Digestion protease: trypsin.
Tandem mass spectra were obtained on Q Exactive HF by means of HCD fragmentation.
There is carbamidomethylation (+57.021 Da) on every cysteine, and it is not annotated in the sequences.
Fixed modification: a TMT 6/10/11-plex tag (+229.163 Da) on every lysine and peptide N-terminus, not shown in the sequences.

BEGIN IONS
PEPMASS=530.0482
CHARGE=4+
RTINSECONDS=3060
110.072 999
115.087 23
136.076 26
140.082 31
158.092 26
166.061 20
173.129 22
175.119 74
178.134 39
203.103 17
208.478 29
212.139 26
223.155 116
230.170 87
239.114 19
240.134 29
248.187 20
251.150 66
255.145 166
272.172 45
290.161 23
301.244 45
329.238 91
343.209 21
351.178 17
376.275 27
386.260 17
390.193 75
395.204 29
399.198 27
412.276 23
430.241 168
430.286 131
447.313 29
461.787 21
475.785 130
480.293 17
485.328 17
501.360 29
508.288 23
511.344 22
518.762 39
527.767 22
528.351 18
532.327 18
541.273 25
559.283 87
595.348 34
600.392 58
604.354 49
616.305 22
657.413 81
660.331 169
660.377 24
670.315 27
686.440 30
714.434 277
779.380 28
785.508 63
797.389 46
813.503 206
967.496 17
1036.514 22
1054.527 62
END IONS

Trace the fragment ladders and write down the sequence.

The neutral mass calculated from the precursor m/z 530.0482 and charge 4+ is 2116.164 Da.

y series | from C-terminus | start H2O + H+ (19.018):
y1 175.119: +156.101 = R
y2 272.172: +97.053 = P
y3 343.209: +71.037 = A
y4 430.241: +87.032 = S
y5 559.283: +129.042 = E
y6 660.331: +101.048 = T
y7 797.389: +137.058 = H
y9 967.496: +170.107 = a gap that could be A + V, or G + L/I
y10 1054.527: +87.031 = S
Going from the last y ion to the whole peptide (MH+): 1062.64 = a gap, left open

b ions: N-terminus first, starting mass one proton (1.007):
b1 329.238: +328.231 = V with the terminal +229.16
b2 430.286: +101.048 = T
b4 600.392: +170.106 = a gap that could be A + V, or G + L/I
b5 657.413: +57.021 = G
b6 714.434: +57.021 = G
b7 813.503: +99.069 = V

Joining the ladders at b 813.503 and y 1054.527: 250.15 = a gap that could be H + L/I

These steps get as far as VT(170.106 Da)GGV(250.15 Da)S(170.107 Da)HTESAPR, leaving the gaps open.

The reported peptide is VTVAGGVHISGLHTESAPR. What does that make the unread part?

170.106 Da is VA, whose residues add up to 170.106.
250.15 Da is HI, whose residues add up to 250.143.
170.107 Da is GL, whose residues add up to 170.106.
Its calculated mass is 2116.159 Da, and the precursor gives 2116.164.

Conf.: almost certain
Identified fragments: y1 at 175.119; y2 at 272.172; y3 at 343.209; y4 at 430.241; y5 at 559.283; y6 at 660.331; y7 at 797.389; y7++ at 399.198; y9 at 967.496; y10 at 1054.527; y10++ at 527.767; b1 at 329.238; b2 at 430.286; b4 at 600.392; b5 at 657.413; b6 at 714.434; b7 at 813.503; b8++ at 475.785; b9++ at 532.327; b11++ at 604.354; y1-NH3 at 158.092; y2-NH3 at 255.145; y5-H2O at 541.273; y7-H2O at 779.380; y7-H2O++ at 390.193; y10-H2O at 1036.514; y10-H2O++ at 518.762; b2-H2O at 412.276; b3-H2O at 511.344; b11-H2O++ at 595.348; a1 at 301.244; a3 at 501.360; a6 at 686.440; a7 at 785.508; int HI-CO at 223.155; int HT at 239.114; int HI at 251.150; int GGVH at 351.178; int HISG at 395.204; H immonium at 110.072; intact tag at 230.170